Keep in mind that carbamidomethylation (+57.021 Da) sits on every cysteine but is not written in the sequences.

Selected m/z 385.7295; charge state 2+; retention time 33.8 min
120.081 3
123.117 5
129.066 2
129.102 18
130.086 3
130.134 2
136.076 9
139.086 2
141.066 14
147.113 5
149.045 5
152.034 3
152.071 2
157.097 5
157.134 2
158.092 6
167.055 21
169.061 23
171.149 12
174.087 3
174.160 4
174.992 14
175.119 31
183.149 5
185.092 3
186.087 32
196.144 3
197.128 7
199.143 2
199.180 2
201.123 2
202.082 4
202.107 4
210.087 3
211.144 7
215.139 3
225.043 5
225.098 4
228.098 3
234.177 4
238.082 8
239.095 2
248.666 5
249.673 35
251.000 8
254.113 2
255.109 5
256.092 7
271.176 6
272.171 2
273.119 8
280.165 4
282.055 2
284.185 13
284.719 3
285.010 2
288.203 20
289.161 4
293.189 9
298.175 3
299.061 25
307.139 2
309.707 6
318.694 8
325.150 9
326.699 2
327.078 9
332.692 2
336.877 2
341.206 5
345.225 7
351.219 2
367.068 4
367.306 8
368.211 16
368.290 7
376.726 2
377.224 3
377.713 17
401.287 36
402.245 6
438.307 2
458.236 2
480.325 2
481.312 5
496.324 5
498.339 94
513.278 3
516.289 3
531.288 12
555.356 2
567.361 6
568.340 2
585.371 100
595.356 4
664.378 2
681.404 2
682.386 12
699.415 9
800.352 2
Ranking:
1. ANSPLIR (prob. 99%)
PTMs: none | Formula: C33H59N11O10 | Calculated mass: 769.4446 Da | Precursor error: -0.2 ppm | Share of listed intensity explained: 57% | Bonds covered: 6 of 6 | Precursor neutral mass: 769.444 Da
Peak labels: 157.097 (internal-SP-CO); 158.092 (a_2); 169.061 (b_2-NH3); 174.087 (internal-NS-CO); 175.119 (y_1); 183.149 (internal-PL-CO); 185.092 (internal-SP); 186.087 (b_2); 202.082 (internal-NS); 211.144 (internal-PL); 249.673 (y_4(2+)); 255.109 (b_3-H2O); 256.092 (b_3-NH3); 271.176 (y_2-NH3); 273.119 (b_3); 280.165 (internal-SPL-H2O); 284.185 (y_5-H2O(2+)); 288.203 (y_2); 293.189 (y_5(2+)); 298.175 (internal-SPL); 341.206 (y_6-H2O(2+)); 376.726 (parent-H2O(2+)); 401.287 (y_3); 481.312 (y_4-NH3); 498.339 (y_4); 567.361 (y_5-H2O); 568.340 (y_5-NH3); 585.371 (y_5); 681.404 (y_6-H2O); 682.386 (y_6-NH3); 699.415 (y_6)

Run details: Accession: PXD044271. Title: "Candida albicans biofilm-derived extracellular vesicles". Taxonomy: Candida albicans. Conditions of this sample: strain: SC5314; material: biofilm-derived extracellular vesicles; medium: RPMI 1640 with HEPES; time: 48 h biofilm growth. Digest: trypsin. The instrument used was Q Exactive HF.